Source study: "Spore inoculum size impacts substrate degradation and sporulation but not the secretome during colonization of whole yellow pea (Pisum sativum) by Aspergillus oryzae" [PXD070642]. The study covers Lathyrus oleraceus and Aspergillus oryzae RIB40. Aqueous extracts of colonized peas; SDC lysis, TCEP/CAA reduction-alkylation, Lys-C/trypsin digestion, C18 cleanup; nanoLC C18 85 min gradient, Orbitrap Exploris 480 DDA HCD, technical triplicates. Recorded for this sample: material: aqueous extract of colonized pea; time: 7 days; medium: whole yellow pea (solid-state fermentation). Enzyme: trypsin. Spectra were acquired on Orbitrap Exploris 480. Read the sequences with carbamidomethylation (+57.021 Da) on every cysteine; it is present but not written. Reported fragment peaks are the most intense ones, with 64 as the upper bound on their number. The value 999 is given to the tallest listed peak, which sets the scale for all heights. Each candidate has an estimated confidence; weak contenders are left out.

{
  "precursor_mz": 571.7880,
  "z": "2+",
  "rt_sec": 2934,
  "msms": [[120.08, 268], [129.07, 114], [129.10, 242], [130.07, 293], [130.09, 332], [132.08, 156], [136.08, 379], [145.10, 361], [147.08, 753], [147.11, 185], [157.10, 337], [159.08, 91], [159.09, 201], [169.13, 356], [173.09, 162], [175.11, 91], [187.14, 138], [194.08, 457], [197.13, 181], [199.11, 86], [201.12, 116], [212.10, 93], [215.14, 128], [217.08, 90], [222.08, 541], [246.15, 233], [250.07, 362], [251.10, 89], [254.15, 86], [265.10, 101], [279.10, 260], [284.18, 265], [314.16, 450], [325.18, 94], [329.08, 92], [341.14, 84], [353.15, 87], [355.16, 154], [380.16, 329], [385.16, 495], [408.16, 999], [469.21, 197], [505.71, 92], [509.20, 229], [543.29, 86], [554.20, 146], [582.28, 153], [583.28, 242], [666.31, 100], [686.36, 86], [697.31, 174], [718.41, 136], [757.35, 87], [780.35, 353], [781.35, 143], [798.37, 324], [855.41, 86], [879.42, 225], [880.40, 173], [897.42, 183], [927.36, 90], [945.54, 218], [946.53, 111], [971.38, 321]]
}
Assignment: NPEQLDTVVGA [confident]
Modifications: none
Formula: C48H79N13O19
Precursor mass error: -0.1 ppm
Matched intensity: 25%
Bonds covered: 8 of 10
Protein: 5-methyltetrahydropteroyltriglutamate--homocysteine S-methyltransferase (AO090023000837, Q2UGH7)
Taxon: Aspergillus oryzae
Observed mass: 1141.561 Da
Assignments:
mz,ion
147.08,y2
246.15,y3
212.10,b2
341.14,b3
469.21,b4
582.28,b5
697.31,b6
798.37,b7
897.42,b8
129.07,y2-H2O
543.29,y6-H2O
780.35,b7-H2O
781.35,b7-NH3
879.42,b8-H2O
880.40,b8-NH3
583.28,internal-PEQLD